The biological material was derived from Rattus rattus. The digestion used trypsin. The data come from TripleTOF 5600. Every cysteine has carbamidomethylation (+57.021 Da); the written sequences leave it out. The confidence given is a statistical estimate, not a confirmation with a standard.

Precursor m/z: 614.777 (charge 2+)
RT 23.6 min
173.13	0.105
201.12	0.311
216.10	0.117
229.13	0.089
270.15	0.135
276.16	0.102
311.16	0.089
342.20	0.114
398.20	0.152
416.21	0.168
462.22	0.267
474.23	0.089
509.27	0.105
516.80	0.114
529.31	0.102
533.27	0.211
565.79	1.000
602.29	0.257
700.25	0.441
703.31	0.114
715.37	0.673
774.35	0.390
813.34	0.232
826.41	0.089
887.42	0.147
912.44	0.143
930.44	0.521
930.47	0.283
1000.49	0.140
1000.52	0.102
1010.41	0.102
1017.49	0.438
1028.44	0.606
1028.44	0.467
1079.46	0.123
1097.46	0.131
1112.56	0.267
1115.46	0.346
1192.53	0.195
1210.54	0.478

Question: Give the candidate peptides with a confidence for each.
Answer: LSSQLS(+79.97)AGEEK, secure, 99%

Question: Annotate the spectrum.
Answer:
173.13 a2
201.12 b2
216.10 SQ internal
270.15 b3-H2O
276.16 y2
398.20 b4-H2O
416.21 b4
462.22 y4
529.31 b5
565.79 p-H3PO4++
602.29 y6-H3PO4
700.25 y6
715.37 y7-H3PO4
813.34 y7
930.44 y9-H3PO4
1010.41 y9-H2O
1017.49 y10-H3PO4
1028.44 y9
1097.46 y10-H2O
1115.46 y10